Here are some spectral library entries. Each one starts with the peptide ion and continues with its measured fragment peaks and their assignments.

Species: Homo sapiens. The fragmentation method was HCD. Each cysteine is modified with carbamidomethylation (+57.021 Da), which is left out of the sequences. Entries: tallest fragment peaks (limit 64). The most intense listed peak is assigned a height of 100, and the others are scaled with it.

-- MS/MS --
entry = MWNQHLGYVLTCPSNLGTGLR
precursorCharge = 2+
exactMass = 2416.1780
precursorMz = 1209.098
# m/z  intensity  ion
110.071  14  imm. H
175.119  16  y_1
196.090  4
223.155  7  internal HL-CO
243.108  7  internal NQ
249.098  6
251.150  10  internal HL
266.124  4  internal QH
290.132  20  a_2
301.129  7  internal WN
318.127  33  b_2
345.224  6  y_3
362.156  4
379.209  6  internal QHL
380.167  16  internal NQH
412.161  4
429.186  8  internal WNQ
432.169  17  b_3
446.213  6
449.195  17
471.234  6  internal HLGY
493.250  6  internal NQHL
503.292  16  y_5
524.204  4
560.227  18  b_4
570.300  4
594.241  5
616.377  7  y_6
652.265  11
653.298  7
669.292  45  a_5
679.273  5  b_5-H2O
679.327  5
680.258  7  b_5-NH3
697.286  41  b_5
730.421  5  y_7
765.351  8
782.375  16  a_6
793.343  6  b_6-NH3
810.371  33  b_6
850.358  4  b_7-NH3
867.390  13  b_7
897.478  5  y_9-NH3
914.504  35  y_9
929.485  7  y_17 2+
985.012  5
1002.459  9  a_8
1030.453  18  b_8
1074.535  30  y_10
1129.522  13  b_9
1175.581  41  y_11
1200.586  7  parent-NH3 2+
1242.609  8  b_10
1288.666  61  y_12
1387.734  39  y_13
1550.799  19  y_14
1563.767  4
1589.805  5  y_15-H2O
1590.800  6  y_15-NH3
1607.817  100  y_15
1607.991  5
1608.081  4
1720.900  51  y_16
1857.954  15  y_17
Conf.: very high, 99%

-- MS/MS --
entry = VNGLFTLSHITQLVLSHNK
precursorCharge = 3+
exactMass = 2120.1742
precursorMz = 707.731
# m/z  intensity  ion
110.071  29  imm. H
120.081  28  imm. F
169.097  24
172.072  23  internal NG
197.090  24  b_2-NH3
207.088  11  internal SH-H2O
214.119  52  b_2
223.156  10  internal HI-CO
225.098  31  internal SH
226.119  19
240.134  18
251.151  11  internal HI
252.108  15  internal HN
253.129  35  b_3-H2O
254.112  6  b_3-NH3
261.156  44  y_2
271.140  78  b_3
285.156  32  internal NGL
320.170  13  internal LSH-H2O
338.181  32  internal LSH
338.219  22
339.202  100
356.229  12
366.213  11  b_4-H2O
398.214  39  y_3
421.220  11
439.230  12  internal TLSH
441.251  6
467.240  11  y_4-H2O
485.246  70  y_4
552.310  16
568.288  14
598.330  65  y_5
645.368  17  y_11 2+
671.385  7
680.380  20
681.370  15
688.885  25  y_12 2+
697.399  47  y_6
699.383  17
745.429  15  b_7
795.951  32  y_14 2+
796.441  25
810.490  23  y_7
860.483  17  y_15-H2O 2+
869.486  66  y_15 2+
921.520  6  y_8-NH3
928.481  6
938.542  15  y_8
946.034  15  y_17-NH3 2+
954.542  34  y_17 2+
994.551  16
1003.043  12  y_18-NH3 2+
1011.560  16  y_18 2+
1021.588  11  y_9-H2O
1022.566  6  y_9-NH3
1023.560  6
1039.588  93  y_9
1041.582  14
1152.681  33  y_10
1289.740  18  y_11
1290.719  12
1310.729  6
1376.770  26  y_12
Conf.: very high, 99%